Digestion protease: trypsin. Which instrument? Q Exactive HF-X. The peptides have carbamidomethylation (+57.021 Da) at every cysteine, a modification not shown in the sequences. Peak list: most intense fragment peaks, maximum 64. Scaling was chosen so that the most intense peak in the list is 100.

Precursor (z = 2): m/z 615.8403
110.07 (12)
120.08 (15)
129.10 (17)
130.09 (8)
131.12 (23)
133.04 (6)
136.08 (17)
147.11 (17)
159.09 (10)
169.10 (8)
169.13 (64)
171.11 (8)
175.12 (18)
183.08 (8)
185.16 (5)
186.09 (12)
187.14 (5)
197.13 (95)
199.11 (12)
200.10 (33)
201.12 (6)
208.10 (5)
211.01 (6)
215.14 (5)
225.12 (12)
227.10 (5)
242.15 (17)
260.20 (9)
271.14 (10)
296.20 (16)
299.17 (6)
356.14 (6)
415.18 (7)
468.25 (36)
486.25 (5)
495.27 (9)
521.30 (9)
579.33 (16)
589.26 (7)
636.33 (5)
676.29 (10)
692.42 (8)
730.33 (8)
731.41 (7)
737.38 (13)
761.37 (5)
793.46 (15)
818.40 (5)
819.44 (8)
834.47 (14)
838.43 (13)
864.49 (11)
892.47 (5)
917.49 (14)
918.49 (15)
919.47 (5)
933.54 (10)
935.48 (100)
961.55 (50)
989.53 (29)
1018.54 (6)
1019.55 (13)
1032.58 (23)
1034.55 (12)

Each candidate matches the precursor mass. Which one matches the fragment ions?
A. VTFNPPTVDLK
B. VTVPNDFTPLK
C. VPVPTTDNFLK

C (VPVPTTDNFLK).

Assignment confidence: 0.99
Annotated peaks: immonium F 120.08 | y1-H2O 129.10 | y1-NH3 130.09 | y1 147.11 | a2 169.13 | int PT-CO 171.11 | b2 197.13 | int PT 199.11 | y2 260.20 | b3 296.20 | int PTTD 415.18 | y8^2+ 468.25 | y4 521.30 | y5 636.33 | int PTTDNF 676.29 | y6 737.38 | y7 838.43 | y8 935.48 | y9 1034.55